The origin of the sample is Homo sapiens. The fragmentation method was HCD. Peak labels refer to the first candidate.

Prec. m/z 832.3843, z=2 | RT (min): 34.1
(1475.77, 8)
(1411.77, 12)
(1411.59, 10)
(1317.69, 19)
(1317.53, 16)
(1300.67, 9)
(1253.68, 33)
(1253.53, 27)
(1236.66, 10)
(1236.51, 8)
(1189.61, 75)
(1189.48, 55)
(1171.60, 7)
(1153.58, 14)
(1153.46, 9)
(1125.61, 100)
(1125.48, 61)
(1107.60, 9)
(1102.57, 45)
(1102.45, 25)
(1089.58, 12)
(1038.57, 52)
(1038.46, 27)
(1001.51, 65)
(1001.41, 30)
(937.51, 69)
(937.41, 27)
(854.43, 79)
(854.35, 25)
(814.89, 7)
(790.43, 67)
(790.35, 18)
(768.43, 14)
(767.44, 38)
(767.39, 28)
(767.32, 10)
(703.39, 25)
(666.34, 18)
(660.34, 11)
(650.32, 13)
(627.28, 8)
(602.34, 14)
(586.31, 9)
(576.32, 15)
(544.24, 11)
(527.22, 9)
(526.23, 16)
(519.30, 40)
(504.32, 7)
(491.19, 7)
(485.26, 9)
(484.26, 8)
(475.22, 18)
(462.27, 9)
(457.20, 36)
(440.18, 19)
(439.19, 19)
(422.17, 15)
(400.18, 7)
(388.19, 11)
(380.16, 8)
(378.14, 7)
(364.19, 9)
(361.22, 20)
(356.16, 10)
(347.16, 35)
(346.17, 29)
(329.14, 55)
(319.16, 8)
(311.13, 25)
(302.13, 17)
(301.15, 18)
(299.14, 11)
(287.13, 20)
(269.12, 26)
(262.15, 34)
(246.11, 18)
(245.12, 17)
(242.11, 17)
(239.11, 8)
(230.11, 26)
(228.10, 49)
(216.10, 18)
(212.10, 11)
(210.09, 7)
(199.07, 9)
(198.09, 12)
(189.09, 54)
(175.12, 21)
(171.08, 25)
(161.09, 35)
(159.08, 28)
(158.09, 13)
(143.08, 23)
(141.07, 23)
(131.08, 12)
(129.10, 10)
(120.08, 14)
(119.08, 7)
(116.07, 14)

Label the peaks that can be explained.
175.12 [y1 +R], 262.15 [y2 +S], 361.22 [y3 +V], 462.27 [y4 +T], 189.09 [b2 +ST], 246.11 [b3 +G], 347.16 [b4 +T], 475.22 [b5 +Q], 158.09 [y1-NH3], 245.12 [y2-NH3], 171.08 [b2-H2O], 228.10 [b3-H2O], 329.14 [b4-H2O], 457.20 [b5-H2O], 161.09 [a2], 319.16 [a4], 269.12 [internal-GTQ-H2O], 287.13 [internal-GTQ], 388.19 [internal-TGTQ], 120.08 [immonium F]

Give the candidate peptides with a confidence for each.
STGTQSTFSTM[Oxidation]GTVSR
Confidence in the match: 0.99

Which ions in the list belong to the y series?
y1, y2, y3 and y4.

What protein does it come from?
Protein piccolo (PCLO, Q9Y6V0), residues 3733 to 3748.

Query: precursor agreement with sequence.
By calculation the m/z is 832.3832, which means an error of +1.3 ppm.

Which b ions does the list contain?
b2, b3, b4 and b5.